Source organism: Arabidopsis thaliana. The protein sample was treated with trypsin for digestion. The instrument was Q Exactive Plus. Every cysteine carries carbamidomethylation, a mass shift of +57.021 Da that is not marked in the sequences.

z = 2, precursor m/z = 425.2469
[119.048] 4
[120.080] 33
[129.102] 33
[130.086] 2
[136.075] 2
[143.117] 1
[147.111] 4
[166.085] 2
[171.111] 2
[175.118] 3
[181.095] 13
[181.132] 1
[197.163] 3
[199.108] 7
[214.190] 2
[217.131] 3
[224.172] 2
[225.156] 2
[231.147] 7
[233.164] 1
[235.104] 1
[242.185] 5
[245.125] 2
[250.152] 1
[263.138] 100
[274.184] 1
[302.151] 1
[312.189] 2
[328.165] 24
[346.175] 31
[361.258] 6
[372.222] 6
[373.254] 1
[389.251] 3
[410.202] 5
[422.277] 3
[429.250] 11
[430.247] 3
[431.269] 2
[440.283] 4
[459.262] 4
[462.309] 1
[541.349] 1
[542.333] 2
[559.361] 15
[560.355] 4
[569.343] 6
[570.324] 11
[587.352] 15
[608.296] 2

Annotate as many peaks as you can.
mz,ion
166.09,y1 +F
263.14,y2 +P
410.20,y3 +F
608.30,y5 +PT
242.19,b2 +KL
440.28,b4 +PT
587.35,b5 +F
245.13,y2-H2O
224.17,b2-H2O
225.16,b2-NH3
422.28,b4-H2O
569.34,b5-H2O
570.32,b5-NH3
214.19,a2
171.11,int. PT-CO
181.10,int. PT-H2O
199.11,int. PT
312.19,int. LPT
328.17,int. PTF-H2O
346.18,int. PTF
120.08,F immonium

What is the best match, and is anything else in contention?
KLPTFPF, near certain

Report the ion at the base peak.
The peak at m/z 263.138 is y2: the last 2 residues (PF), charge 1+.